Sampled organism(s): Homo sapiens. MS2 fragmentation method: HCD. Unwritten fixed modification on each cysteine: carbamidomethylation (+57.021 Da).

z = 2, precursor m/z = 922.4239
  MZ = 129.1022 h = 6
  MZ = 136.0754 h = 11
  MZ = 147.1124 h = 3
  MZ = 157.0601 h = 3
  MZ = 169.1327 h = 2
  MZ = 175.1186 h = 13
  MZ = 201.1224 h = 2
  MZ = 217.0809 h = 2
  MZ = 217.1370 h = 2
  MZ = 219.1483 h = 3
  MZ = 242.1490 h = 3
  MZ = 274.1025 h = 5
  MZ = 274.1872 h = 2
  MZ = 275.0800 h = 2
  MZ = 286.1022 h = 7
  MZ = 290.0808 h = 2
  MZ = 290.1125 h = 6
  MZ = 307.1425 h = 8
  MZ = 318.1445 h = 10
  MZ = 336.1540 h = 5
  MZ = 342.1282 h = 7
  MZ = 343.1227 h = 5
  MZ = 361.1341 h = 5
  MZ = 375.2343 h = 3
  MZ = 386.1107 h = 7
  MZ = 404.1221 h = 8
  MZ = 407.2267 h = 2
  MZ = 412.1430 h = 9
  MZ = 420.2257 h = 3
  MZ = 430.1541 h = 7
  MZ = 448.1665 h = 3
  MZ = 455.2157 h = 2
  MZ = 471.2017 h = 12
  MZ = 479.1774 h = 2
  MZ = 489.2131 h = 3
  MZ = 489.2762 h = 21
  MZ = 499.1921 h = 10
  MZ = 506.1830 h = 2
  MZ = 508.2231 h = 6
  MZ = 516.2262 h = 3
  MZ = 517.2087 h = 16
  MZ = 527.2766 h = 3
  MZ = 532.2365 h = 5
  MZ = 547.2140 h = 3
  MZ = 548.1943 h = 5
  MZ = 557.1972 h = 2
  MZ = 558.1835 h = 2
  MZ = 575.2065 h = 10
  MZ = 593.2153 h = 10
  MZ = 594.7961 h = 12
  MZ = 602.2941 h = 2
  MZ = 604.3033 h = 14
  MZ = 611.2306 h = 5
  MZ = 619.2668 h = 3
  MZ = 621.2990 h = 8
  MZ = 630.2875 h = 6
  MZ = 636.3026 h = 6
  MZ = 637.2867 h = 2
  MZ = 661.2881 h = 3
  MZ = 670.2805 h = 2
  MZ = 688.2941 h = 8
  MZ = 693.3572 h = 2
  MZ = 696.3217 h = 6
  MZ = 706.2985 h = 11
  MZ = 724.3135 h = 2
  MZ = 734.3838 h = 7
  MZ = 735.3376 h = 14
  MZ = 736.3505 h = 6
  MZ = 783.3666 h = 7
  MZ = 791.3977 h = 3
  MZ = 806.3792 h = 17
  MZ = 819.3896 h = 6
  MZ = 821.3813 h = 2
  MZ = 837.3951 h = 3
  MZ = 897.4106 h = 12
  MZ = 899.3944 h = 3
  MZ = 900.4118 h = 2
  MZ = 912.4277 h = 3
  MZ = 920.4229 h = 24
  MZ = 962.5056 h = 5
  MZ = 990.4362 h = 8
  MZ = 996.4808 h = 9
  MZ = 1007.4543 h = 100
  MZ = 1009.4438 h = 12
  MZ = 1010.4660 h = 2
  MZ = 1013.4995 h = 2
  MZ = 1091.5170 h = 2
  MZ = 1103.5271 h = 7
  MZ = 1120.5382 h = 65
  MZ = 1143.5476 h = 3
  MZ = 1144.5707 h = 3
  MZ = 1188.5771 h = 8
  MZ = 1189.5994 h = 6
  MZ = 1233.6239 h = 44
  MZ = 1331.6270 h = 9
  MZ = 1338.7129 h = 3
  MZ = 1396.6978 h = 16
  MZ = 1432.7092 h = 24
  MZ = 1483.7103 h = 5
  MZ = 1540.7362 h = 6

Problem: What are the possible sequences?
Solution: SSEGSYLLSNAMDNTVR 99%

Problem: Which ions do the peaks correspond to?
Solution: [(136.0754, "imm(Y)"), (157.0601, "b2-H2O"), (175.1186, "y1"), (201.1224, "int. LS"), (217.0809, "int. SE"), (274.1025, "int. SEG"), (274.1872, "y2"), (286.1022, "b3-H2O"), (343.1227, "b4-H2O"), (361.1341, "b4"), (375.2343, "y3"), (430.1541, "b5-H2O"), (448.1665, "b5"), (489.2762, "y4"), (593.2153, "b6-H2O"), (604.3033, "y5"), (611.2306, "b6"), (696.3217, "a7"), (706.2985, "b7-H2O"), (724.3135, "b7"), (735.3376, "y6"), (806.3792, "y7"), (819.3896, "b8-H2O"), (837.3951, "b8"), (920.4229, "y8"), (990.4362, "y9-NH3"), (1007.4543, "y9"), (1120.5382, "y10"), (1233.6239, "y11"), (1483.7103, "y13"), (1540.7362, "y14")]